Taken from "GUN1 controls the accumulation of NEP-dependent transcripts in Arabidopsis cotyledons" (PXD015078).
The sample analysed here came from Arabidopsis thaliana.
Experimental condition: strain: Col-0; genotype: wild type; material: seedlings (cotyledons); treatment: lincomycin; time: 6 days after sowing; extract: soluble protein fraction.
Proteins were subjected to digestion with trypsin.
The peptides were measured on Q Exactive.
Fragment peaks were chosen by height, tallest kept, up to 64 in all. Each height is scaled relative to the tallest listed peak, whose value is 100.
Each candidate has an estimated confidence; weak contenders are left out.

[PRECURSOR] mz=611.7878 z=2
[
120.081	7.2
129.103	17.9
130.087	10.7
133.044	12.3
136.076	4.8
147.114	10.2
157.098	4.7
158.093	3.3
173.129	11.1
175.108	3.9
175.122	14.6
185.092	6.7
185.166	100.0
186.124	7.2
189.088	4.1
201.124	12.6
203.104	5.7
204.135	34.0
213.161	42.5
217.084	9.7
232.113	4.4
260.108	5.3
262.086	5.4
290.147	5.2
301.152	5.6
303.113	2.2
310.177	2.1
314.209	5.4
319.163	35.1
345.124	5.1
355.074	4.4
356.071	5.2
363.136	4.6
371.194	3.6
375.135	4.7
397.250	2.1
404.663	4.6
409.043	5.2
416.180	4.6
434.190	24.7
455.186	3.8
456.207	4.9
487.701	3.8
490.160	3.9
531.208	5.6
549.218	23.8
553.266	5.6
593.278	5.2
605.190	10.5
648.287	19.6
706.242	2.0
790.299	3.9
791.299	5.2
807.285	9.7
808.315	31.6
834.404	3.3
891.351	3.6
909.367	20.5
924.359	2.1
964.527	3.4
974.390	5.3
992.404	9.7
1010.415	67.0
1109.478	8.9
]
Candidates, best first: {"IVTTC[Carbamidomethyl]VDDN[Deamidated]GK": "99%"}
Modified residues: carbamidomethylation on C5 and deamidation on N9 | Calculated monoisotopic mass: 1221.5547 Da | Share of listed intensity explained: 81% | Backbone bonds with an ion: 10 of 10 | Residues the ladder does not order: none
Fragment matches: 147.114 -> y1 | 204.135 -> y2 | 319.163 -> y3 | 434.190 -> y4 | 549.218 -> y5 | 648.287 -> y6 | 808.315 -> y7 | 404.663 -> y7++ | 909.367 -> y8 | 455.186 -> y8++ | 1010.415 -> y9 | 1109.478 -> y10 | 213.161 -> b2 | 314.209 -> b3 | 129.103 -> y1-H2O | 130.087 -> y1-NH3 | 186.124 -> y2-H2O | 301.152 -> y3-H2O | 416.180 -> y4-H2O | 531.208 -> y5-H2O | 791.299 -> y7-NH3 | 891.351 -> y8-H2O | 992.404 -> y9-H2O | 397.250 -> b4-H2O | 185.166 -> a2 | 173.129 -> internal VT-CO | 175.108 -> internal TT-CO | 185.092 -> internal TT-H2O | 201.124 -> internal VT | 203.104 -> internal TT | 232.113 -> internal C[Carbamidomethyl]V-CO | 260.108 -> internal C[Carbamidomethyl]V | 262.086 -> internal TC[Carbamidomethyl] | 345.124 -> internal TTC[Carbamidomethyl]-H2O | 363.136 -> internal TTC[Carbamidomethyl] | 375.135 -> internal C[Carbamidomethyl]VD | 490.160 -> internal C[Carbamidomethyl]VDD | 133.044 -> imm. C(cam)